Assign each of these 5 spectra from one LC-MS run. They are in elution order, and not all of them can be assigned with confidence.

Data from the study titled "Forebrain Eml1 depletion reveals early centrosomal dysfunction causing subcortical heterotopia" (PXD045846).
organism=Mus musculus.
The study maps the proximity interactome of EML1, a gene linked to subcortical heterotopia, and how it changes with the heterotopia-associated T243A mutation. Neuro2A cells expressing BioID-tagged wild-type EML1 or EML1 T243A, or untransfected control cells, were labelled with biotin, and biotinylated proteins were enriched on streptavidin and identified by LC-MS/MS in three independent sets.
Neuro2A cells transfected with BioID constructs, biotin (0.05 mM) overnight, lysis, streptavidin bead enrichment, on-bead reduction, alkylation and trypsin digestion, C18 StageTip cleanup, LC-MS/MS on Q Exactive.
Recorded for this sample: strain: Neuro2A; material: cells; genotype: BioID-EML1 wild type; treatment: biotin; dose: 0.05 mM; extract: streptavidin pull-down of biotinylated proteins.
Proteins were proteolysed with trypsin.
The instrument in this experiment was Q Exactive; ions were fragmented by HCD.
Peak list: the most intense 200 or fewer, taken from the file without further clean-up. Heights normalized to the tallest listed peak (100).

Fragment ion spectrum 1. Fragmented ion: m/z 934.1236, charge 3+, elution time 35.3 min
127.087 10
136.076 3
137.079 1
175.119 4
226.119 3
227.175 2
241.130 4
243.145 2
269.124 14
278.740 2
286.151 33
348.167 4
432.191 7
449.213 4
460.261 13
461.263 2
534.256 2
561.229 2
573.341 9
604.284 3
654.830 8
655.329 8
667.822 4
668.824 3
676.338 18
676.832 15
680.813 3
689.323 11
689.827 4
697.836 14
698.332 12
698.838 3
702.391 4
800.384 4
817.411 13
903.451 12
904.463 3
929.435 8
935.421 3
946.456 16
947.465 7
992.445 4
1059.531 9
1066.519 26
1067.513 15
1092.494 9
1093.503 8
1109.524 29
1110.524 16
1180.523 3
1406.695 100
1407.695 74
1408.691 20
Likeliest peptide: no peptide assigned

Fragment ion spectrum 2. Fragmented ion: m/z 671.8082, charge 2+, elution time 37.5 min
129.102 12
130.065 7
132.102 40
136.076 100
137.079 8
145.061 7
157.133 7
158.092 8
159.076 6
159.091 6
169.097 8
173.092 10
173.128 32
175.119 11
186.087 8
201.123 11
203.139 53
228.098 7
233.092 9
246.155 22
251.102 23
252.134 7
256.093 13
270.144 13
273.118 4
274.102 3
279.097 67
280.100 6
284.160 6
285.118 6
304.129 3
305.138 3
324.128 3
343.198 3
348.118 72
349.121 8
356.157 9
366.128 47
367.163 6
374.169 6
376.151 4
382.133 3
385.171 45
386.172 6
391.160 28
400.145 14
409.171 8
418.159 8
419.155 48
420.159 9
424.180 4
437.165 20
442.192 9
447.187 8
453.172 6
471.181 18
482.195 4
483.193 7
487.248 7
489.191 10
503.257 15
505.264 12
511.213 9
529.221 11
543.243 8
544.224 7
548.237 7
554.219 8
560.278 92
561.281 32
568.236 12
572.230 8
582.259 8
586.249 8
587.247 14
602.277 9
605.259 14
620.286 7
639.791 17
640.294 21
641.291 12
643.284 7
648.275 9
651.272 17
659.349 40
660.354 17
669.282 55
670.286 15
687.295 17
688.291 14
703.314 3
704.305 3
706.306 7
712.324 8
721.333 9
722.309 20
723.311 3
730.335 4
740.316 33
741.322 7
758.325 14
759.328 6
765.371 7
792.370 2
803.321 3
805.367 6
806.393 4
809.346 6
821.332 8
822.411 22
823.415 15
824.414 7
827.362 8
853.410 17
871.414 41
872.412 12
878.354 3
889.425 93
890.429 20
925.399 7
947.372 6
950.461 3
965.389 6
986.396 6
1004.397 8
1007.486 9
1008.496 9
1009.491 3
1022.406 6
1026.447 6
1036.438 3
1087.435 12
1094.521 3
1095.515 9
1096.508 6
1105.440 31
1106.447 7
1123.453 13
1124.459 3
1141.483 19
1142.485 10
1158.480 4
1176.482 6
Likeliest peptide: unassigned

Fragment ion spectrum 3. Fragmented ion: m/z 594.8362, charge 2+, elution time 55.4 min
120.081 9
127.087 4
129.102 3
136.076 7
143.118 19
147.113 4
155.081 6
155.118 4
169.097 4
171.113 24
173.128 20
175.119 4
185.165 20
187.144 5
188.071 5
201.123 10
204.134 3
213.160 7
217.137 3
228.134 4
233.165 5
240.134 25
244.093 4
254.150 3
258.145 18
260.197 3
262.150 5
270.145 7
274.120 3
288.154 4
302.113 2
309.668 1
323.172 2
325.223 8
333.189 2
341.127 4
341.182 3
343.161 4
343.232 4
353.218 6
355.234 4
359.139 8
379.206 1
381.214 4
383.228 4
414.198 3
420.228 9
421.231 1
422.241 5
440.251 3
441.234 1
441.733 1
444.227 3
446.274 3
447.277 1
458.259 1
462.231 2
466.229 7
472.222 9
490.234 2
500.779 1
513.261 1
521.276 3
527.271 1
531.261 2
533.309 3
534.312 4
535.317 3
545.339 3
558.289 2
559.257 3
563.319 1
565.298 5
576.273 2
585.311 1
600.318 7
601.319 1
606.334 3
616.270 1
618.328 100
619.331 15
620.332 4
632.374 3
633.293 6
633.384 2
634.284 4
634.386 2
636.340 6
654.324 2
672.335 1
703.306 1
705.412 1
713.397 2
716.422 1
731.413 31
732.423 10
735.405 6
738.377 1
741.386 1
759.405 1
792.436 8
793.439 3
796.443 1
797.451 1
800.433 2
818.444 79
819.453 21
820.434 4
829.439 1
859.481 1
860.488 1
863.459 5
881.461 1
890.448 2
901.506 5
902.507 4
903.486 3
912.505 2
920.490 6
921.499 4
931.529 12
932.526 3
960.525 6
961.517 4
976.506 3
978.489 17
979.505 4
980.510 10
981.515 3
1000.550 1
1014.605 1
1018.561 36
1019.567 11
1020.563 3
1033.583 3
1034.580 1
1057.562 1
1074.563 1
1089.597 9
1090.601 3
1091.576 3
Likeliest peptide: IGSLSLGGM[Oxidation]PIK (prob. 0.75)
Fragment assignments: 129.10: y1-H2O | 143.12: a2 | 147.11: y1 | 171.11: b2 | 173.13: internal SL-CO | 201.12: internal SL | 228.13: internal LGG | 240.13: b3-H2O | 258.15: b3 | 260.20: y2 | 270.15: internal SLS-H2O | 288.15: internal SLS | 309.67: y6 2+ | 353.22: b4-H2O | 359.14: internal GGM[Oxidation]P | 440.25: b5-H2O | 458.26: b5 | 500.78: y10-H2O 2+ | 618.33: y6 | 619.33: y6 13C | 620.33: y6 13C2 | 731.41: y7 | 800.43: y8-H2O | 818.44: y8 | 819.45: y8 13C | 931.53: y9 | 932.53: y9 13C | 1000.55: y10-H2O | 1018.56: y10 | 1019.57: y10 13C | 1020.56: y10 13C2 | 1057.56: y11-H2O

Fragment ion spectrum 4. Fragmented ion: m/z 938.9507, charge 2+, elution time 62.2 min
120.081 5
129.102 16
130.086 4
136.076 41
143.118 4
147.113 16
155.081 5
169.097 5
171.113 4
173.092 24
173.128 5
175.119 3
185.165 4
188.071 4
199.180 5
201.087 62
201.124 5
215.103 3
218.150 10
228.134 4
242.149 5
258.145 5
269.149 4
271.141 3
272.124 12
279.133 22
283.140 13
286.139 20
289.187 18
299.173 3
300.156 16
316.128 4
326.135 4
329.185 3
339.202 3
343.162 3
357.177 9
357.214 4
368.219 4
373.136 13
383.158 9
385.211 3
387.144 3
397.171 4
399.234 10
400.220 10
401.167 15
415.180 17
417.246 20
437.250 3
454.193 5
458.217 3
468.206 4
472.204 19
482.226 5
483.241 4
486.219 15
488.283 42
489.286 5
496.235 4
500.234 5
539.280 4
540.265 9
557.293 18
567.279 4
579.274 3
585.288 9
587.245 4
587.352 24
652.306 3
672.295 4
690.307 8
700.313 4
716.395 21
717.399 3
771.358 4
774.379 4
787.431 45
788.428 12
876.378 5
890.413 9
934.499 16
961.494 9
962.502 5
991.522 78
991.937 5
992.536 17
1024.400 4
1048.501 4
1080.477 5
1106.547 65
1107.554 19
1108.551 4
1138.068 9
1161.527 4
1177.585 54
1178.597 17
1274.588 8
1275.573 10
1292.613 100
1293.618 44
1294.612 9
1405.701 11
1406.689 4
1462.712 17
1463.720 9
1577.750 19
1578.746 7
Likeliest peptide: unassigned

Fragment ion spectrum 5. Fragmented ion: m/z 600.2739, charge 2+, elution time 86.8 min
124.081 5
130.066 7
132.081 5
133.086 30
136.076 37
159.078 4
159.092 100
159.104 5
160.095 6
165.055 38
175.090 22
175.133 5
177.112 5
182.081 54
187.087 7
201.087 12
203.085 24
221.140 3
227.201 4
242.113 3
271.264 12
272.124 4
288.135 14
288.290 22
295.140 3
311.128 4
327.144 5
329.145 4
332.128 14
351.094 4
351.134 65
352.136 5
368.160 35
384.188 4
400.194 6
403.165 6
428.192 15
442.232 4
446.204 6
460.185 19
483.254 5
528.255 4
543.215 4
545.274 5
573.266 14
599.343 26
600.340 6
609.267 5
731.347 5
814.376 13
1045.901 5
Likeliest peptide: not identified